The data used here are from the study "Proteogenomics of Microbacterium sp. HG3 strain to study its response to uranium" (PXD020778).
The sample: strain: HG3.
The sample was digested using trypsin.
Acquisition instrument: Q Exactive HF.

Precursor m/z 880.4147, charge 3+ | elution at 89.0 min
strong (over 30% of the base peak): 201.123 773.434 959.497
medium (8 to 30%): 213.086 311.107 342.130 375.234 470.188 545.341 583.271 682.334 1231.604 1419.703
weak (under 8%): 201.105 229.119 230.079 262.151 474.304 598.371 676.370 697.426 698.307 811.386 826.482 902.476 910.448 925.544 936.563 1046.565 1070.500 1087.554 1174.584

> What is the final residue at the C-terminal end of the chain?
R, that is, arginine.

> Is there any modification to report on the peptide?
Yes. To report: oxidation on M10.

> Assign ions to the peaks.
262.151 -> y2+ +SR, 375.234 -> y3+ +L, 474.304 -> y4+ +V, 545.341 -> y5+ +A, 676.370 -> y6+ +M, 773.434 -> y7+ +P, 902.476 -> y8+ +E, 959.497 -> y9+ +G, 1087.554 -> y10+ +Q, 1174.584 -> y11+ +S, 1231.604 -> y12+ +G, 1419.703 -> y14+ +ST, 229.119 -> b2+ +DL, 698.307 -> b6+, 811.386 -> b7+ +I, 910.448 -> b8+ +V, 201.123 -> a2+, 213.086 -> internal-PD, 311.107 -> internal-YM(ox), 342.130 -> internal-PDE, 470.188 -> internal-PDEQ, 583.271 -> internal-PDEQI

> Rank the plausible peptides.
DLPDEQIVYM(ox)STGSQGEPMAVLSR (99%)

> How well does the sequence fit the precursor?
The calculated m/z is 880.4158, so the error is -1.2 ppm.

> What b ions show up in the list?
b2, b6, b7 and b8.

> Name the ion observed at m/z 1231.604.
m/z 1231.604 is identified as y12+, representing the last 12 residues (GSQGEPMAVLSR), charge 1+.